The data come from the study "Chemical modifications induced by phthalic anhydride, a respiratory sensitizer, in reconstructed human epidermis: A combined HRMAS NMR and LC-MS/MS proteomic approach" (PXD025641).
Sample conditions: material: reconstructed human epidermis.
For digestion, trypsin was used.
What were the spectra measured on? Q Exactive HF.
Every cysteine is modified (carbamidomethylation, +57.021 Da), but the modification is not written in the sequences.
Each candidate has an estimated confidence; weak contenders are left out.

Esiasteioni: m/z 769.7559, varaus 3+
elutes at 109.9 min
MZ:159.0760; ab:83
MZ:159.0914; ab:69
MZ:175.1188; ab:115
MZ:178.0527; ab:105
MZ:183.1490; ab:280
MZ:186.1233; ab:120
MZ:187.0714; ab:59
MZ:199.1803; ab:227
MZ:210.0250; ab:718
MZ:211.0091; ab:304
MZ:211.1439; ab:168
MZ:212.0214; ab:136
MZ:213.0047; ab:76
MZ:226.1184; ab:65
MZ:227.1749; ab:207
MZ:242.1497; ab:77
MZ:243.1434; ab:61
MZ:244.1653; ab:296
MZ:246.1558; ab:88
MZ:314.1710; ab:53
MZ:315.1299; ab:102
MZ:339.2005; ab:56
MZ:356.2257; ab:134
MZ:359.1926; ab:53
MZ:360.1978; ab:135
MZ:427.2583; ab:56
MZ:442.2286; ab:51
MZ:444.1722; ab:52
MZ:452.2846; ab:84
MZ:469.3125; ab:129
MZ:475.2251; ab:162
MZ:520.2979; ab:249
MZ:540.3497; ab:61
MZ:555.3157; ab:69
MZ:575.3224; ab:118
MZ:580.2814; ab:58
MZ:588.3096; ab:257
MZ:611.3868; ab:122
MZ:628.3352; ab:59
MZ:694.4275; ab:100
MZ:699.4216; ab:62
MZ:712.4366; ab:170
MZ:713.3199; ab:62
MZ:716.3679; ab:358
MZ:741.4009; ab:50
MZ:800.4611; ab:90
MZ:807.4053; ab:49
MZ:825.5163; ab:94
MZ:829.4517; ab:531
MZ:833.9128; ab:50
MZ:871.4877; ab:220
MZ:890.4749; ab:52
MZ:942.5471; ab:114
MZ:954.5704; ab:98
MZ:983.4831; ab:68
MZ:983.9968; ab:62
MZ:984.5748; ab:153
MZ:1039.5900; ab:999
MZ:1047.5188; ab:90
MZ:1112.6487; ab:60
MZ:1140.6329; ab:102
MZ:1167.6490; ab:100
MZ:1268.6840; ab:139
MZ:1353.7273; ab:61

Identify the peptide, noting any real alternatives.
NKIIAATIEN[Deamidated]AQPILQIDNAR
Match confidence: 0.90

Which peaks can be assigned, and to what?
  175.1188 y(1)
  246.1558 y(2)
  360.1978 y(3)
  475.2251 y(4)
  588.3096 y(5)
  716.3679 y(6)
  829.4517 y(7)
  1039.5900 y(9)
  520.2979 y(9) 2+
  1167.6490 y(10)
  243.1434 b(2)
  356.2257 b(3)
  469.3125 b(4)
  540.3497 b(5)
  611.3868 b(6)
  712.4366 b(7)
  825.5163 b(8)
  1140.6329 b(11)
  1268.6840 b(12)
  575.3224 y(10)-H2O 2+
  226.1184 b(2)-NH3
  339.2005 b(3)-NH3
  452.2846 b(4)-NH3
  694.4275 b(7)-H2O
  159.0760 N[Deamidated]A-CO internal
  183.1490 PI-CO internal
  187.0714 N[Deamidated]A internal
  199.1803 II-CO internal
  211.1439 PI internal
  227.1749 II internal
  242.1497 LQ internal
  315.1299 N[Deamidated]AQ internal
  444.1722 EN[Deamidated]AQ internal

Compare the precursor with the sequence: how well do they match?
The computed m/z is 769.7604; the error is therefore -5.9 ppm.

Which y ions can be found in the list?
y1, y2, y3, y4, y5, y6, y7, y9 and y10.